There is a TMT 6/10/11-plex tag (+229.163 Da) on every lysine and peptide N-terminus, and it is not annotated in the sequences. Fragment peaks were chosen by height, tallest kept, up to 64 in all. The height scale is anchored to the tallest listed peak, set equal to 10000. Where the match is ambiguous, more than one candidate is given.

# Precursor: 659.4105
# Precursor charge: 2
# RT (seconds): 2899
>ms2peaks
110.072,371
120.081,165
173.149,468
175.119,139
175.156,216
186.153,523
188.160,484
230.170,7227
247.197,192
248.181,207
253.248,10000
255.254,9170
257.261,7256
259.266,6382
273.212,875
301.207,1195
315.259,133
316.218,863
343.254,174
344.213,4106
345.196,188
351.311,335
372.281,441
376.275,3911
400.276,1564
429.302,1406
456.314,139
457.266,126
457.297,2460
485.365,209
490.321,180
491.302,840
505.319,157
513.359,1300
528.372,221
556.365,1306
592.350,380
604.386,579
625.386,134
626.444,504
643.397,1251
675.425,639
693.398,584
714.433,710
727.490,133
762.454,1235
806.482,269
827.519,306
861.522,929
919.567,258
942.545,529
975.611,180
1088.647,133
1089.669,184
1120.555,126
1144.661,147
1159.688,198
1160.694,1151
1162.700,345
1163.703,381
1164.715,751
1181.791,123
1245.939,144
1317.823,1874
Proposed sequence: NIVSALDK
Estimated confidence: secure
Explained intensity: 36%
Backbone bonds with an ion: 7 of 7
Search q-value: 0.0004
Protein match: p54 protein (p54, O49927)
Residues: 434-441
Assigned peaks: 230.170 whole tag | 316.218 a1 | 344.213 b1 | 376.275 y1 | 429.302 a2 | 457.297 b2 | 491.302 y2 | 528.372 a3 | 556.365 b3 | 604.386 y3 | 625.386 b4-H2O | 643.397 b4 | 675.425 y4 | 714.433 b5 | 762.454 y5 | 827.519 b6 | 861.522 y6 | 942.545 b7
Probably mixed in: AVLLTSEK/2 at m/z 659.92, with 400.276 b2 | 505.319 y2 | 513.359 b3 | 592.350 y3 | 626.444 b4 | 693.398 y4 | 727.490 b5 | 806.482 y5 | 919.567 y6

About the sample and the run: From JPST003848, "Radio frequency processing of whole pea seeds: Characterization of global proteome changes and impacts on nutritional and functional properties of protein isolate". Taxonomy: Lathyrus oleraceus subsp. oleraceus. Sample details: material: seed protein isolate. Protease used: trypsin. Mass spectrometer: Q Exactive.